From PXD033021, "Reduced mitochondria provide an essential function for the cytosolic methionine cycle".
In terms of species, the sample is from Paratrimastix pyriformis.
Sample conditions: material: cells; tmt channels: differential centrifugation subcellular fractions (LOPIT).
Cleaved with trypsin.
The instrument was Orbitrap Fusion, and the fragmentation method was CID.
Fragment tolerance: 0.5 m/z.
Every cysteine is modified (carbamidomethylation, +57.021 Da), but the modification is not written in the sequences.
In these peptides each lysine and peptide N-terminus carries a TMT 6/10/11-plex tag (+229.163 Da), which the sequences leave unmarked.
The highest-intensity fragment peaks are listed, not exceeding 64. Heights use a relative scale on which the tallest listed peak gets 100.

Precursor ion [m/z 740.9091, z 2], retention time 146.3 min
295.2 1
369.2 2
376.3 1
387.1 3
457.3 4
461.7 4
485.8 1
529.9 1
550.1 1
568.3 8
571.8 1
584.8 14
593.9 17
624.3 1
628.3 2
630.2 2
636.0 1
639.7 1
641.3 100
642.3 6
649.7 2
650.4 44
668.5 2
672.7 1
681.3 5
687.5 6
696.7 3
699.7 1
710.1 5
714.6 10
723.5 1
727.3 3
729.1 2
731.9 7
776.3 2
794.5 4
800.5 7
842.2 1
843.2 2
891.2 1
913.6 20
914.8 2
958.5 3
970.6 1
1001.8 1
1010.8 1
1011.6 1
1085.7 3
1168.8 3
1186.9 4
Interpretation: AGDTILIGDTLY, 99%
Mods: only the fixed ones
Monoisotopic mass: 1479.8024 Da
Precursor error: +0.9 ppm
Cleavages seen: 6 of 11
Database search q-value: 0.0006
From protein: Methionine gamma-lyase (PAPYR_5066, A0ABQ8UQM8)
Neutral mass: 1479.804 Da
Specificity: one end was not made by the enzyme
Order not shown by the fragments: A1-I5, L11-Y12
Assignments: 295.2 = y2, 568.3 = y5, 681.3 = y6, 794.5 = y7, 687.5 = b5, 800.5 = b6, 913.6 = b7, 970.6 = b8, 1085.7 = b9, 1186.9 = b10, 1168.8 = b10-H2O, 731.9 = precursor-H2O 2+